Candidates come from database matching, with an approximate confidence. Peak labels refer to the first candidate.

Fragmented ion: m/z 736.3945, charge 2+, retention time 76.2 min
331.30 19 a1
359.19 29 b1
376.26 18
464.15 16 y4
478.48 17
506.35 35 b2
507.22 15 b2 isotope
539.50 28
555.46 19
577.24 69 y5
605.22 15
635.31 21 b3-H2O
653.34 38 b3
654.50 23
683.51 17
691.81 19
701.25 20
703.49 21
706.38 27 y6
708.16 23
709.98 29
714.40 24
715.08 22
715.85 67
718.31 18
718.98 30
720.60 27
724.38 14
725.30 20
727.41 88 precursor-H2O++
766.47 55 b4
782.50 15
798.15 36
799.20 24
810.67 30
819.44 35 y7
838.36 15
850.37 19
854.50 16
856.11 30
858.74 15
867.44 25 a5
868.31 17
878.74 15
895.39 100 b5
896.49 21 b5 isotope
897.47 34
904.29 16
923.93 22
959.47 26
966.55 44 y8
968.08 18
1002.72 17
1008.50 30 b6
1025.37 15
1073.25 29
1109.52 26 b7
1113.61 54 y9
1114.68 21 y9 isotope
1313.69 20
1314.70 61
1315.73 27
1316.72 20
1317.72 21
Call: [TMT6plex]-EFFLELTMGR
Conf.: 0.99
PTMs: a TMT 6/10/11-plex tag on the N-terminus
Formula: C65[13C]4H107N14[15N]O18S
Theoretical neutral mass: 1470.7744 Da
Precursor mass error: +0.0 ppm
Matched intensity: 43%
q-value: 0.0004

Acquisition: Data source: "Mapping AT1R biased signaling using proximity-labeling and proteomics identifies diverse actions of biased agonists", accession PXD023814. organism=Homo sapiens. Experimental condition: material: cells (streptavidin-enriched proximity-labeled proteins); genotype: doxycycline-inducible AT1R-APEX overexpression; extract: biotin-streptavidin enrichment; method: TMT multiplexed labeling, Orbitrap. The digesting enzyme was trypsin. Method used for fragmentation: CID. MS2 resolution: low (0.5 m/z tolerance).